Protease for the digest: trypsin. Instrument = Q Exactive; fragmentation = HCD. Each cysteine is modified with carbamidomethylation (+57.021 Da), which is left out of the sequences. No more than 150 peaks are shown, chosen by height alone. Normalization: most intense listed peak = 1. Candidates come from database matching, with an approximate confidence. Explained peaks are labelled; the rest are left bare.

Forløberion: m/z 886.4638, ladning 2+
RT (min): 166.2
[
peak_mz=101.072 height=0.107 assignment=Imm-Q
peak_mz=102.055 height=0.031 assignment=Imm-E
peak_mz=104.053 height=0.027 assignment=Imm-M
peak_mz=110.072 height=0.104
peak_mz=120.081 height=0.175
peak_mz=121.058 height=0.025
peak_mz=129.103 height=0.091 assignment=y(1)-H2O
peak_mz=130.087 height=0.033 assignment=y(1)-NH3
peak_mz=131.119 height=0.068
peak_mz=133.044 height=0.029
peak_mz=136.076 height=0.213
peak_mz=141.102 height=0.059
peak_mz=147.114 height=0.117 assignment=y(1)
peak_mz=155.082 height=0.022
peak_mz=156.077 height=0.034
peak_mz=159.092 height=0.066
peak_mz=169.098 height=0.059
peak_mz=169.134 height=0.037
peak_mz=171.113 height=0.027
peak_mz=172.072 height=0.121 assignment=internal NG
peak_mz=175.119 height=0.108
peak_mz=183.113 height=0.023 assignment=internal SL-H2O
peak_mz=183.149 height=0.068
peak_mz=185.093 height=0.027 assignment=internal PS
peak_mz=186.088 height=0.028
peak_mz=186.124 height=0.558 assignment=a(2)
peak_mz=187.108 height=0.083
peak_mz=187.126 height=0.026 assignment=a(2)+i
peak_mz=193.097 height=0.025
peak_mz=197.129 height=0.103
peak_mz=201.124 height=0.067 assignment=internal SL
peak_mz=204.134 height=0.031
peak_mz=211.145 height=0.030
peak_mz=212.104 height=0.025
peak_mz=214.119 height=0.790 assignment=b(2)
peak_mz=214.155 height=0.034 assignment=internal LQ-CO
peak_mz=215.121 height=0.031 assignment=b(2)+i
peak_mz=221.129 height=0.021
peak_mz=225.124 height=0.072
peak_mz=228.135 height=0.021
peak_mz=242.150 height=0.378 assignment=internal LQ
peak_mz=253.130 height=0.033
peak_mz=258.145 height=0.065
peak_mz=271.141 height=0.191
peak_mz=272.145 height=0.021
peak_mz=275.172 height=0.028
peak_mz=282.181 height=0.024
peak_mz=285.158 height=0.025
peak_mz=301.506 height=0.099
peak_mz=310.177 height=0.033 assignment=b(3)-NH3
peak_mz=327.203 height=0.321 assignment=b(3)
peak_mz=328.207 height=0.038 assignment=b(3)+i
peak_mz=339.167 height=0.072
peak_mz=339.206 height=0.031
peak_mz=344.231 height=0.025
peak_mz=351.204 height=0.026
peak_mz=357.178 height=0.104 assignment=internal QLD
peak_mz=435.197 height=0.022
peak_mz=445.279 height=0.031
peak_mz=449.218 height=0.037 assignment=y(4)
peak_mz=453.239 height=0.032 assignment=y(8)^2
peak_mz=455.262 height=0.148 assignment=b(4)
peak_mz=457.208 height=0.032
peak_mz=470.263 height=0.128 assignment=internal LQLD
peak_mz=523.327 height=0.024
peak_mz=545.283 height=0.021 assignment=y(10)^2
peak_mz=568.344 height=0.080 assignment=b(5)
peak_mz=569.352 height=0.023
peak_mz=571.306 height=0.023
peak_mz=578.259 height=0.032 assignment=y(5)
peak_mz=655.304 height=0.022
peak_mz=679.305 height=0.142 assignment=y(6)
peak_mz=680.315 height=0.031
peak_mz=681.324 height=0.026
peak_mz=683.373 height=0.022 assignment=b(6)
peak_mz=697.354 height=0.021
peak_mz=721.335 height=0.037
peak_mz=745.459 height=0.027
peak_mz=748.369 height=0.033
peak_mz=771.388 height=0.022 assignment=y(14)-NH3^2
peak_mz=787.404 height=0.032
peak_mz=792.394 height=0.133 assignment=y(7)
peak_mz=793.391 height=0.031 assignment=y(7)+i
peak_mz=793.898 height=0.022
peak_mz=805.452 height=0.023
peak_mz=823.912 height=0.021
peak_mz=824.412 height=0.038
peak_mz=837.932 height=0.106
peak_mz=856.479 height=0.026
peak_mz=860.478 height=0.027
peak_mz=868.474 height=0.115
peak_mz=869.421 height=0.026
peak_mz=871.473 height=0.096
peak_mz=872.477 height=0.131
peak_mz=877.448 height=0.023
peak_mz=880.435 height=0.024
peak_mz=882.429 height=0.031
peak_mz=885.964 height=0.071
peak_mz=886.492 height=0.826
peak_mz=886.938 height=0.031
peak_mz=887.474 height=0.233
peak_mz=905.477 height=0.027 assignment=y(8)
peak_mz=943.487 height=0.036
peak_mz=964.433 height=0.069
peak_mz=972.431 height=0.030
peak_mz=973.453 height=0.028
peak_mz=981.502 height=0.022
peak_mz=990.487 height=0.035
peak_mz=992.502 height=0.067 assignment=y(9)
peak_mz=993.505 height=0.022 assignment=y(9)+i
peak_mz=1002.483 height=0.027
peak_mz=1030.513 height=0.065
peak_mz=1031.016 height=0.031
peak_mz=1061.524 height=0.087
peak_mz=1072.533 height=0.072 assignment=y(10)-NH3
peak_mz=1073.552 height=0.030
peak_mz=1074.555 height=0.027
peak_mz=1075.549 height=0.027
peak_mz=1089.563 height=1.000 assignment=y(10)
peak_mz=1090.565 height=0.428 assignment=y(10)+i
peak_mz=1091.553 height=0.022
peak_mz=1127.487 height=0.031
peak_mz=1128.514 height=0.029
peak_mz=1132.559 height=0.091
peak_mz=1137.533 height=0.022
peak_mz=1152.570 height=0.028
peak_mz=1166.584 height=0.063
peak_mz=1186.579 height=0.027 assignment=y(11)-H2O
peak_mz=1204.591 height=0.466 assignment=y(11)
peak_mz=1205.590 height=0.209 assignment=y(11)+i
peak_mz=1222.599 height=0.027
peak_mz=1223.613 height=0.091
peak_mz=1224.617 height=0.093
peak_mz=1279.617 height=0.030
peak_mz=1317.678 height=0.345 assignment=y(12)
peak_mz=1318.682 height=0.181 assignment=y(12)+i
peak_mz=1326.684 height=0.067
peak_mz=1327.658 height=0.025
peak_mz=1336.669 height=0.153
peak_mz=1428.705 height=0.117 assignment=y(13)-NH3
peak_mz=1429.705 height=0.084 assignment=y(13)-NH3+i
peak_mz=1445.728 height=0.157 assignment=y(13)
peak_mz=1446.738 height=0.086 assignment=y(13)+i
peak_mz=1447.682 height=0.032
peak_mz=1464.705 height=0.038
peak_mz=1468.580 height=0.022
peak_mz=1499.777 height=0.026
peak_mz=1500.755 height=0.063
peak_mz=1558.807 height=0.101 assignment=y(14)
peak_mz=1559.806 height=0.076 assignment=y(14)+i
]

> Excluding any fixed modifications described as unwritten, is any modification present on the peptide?
Nope.

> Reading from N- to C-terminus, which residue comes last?
Lysine (K)

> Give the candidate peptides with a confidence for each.
NVLQLDPSLLTENGMK
How sure: 0.99

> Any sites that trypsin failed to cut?
There are none.